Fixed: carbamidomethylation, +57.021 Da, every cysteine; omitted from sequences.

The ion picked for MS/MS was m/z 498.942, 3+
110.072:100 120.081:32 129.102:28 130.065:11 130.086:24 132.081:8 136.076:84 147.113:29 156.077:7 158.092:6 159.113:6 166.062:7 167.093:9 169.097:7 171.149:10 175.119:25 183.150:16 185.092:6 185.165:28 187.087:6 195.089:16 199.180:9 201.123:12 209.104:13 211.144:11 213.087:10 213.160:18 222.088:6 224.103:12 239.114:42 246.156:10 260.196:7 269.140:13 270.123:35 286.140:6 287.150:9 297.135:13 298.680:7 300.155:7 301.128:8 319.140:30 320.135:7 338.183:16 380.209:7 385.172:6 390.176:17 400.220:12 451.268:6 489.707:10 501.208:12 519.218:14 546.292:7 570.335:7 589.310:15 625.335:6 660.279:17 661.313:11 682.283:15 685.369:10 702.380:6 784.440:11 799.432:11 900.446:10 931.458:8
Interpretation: THVLLGDYHQALK [99%]
Mods: none | Molecular formula: C68H107N19O19 | Calculated monoisotopic mass: 1493.7991 Da | Explained intensity: 37% | Backbone bonds with an ion: 8 of 12 | Source protein: Eukaryotic translation initiation factor 3 subunit L (eif-3.L, Q95QW0) | Species: Caenorhabditis elegans | Observed mass: 1493.804 Da
Identified fragments:
110.072 100 H immonium
120.081 32 none
129.102 28 y1-H2O
130.065 11 none
130.086 24 y1-NH3
132.081 8 none
136.076 84 Y immonium
147.113 29 y1
156.077 7 none
158.092 6 none
159.113 6 none
166.062 7 none
167.093 9 none
169.097 7 none
171.149 10 none
175.119 25 none
183.150 16 none
185.092 6 none
185.165 28 none
187.087 6 none
195.089 16 none
199.180 9 none
201.123 12 none
209.104 13 none
211.144 11 none
213.087 10 none
213.160 18 none
222.088 6 none
224.103 12 none
239.114 42 b2
246.156 10 none
260.196 7 y2
269.140 13 none
270.123 35 none
286.140 6 internal-LGD
287.150 9 none
297.135 13 none
298.680 7 y5++
300.155 7 none
301.128 8 none
319.140 30 none
320.135 7 none
338.183 16 b3
380.209 7 y6++
385.172 6 none
390.176 17 none
400.220 12 none
451.268 6 b4
489.707 10 none
501.208 12 none
519.218 14 none
546.292 7 none
570.335 7 none
589.310 15 none
625.335 6 none
660.279 17 none
661.313 11 none
682.283 15 none
685.369 10 none
702.380 6 none
784.440 11 none
799.432 11 none
900.446 10 none
931.458 8 y8

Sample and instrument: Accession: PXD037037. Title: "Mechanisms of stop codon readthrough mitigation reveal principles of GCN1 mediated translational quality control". The study covers Caenorhabditis elegans and Homo sapiens. Proteins were digested with trypsin. Recorded with HCD fragmentation (instrument: Q Exactive HF).